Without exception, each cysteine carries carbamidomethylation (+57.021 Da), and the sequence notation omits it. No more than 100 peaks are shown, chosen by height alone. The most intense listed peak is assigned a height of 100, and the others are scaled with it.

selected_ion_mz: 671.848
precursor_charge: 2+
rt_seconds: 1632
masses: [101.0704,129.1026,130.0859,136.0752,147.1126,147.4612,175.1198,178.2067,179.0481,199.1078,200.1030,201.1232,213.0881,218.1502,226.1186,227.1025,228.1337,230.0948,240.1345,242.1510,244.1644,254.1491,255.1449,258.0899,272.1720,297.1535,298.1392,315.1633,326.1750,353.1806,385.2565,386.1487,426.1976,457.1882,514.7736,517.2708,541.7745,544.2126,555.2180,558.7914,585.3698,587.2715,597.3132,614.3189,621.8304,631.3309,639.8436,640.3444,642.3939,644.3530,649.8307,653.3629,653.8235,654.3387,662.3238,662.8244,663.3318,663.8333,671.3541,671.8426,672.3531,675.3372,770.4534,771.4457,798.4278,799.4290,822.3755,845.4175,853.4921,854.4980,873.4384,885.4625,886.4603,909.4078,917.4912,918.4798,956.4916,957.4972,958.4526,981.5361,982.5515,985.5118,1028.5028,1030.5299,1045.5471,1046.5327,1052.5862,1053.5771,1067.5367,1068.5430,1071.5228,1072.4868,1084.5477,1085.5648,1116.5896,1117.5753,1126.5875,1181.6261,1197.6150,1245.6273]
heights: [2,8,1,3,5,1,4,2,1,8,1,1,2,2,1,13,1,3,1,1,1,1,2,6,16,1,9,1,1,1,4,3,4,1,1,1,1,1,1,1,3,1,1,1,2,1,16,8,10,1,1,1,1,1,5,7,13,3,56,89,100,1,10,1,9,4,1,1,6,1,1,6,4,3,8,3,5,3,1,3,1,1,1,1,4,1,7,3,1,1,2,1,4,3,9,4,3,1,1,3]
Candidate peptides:
- PEAQM[Oxidation]QGSLLPR 90%
Modifications: oxidation on M5; Formula: C56H95N17O19S; Calculated monoisotopic mass: 1341.6711 Da; Intensity explained: 67%; Bond coverage: 10 of 11; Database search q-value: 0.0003; Specificity: one end was not made by the enzyme
Peak assignments:
  672.3531 parent²⁺ M+1
  671.8426 parent²⁺
  272.1720 y2
  639.8436 parent-CH4SO²⁺
  663.3318 parent-NH3²⁺
  227.1025 b2
  642.3939 y6
  770.4534 y7
  1116.5896 y10
  298.1392 b3
  640.3444 parent-CH4SO²⁺ M+1
  199.1078 a2
  917.4912 y8
  1052.5862 y10-CH4SO
  853.4921 y8-CH4SO
  426.1976 b4
  175.1198 y1
  1045.5471 y9
  385.2565 y3
  1117.5753 y10 M+1
  981.5361 y9-CH4SO
  1245.6273 y11
  663.8333 parent-NH3²⁺ M+1
  918.4798 y8 M+1
  1053.5771 y10-CH4SO M+1
  585.3698 y5
  101.0704 immonium Q
  255.1449 y2-NH3
  1071.5228 b10
  771.4457 y7 M+1
  558.7914 y10²⁺
  1028.5028 y9-NH3
  200.1030 internal AQ
  1181.6261 y11-CH4SO
  854.4980 y8-CH4SO M+1
  201.1232 internal SL
  514.7736 y9-NH3²⁺
  982.5515 y9-CH4SO M+1
  555.2180 b5-H2O
  614.3189 y11-H2O²⁺

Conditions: Sample details: run type: standard; material: synthetic tryptic peptide pool. Precursors were fragmented using HCD; instrument: Orbitrap Fusion ETD. These are synthetic peptides, not a digest.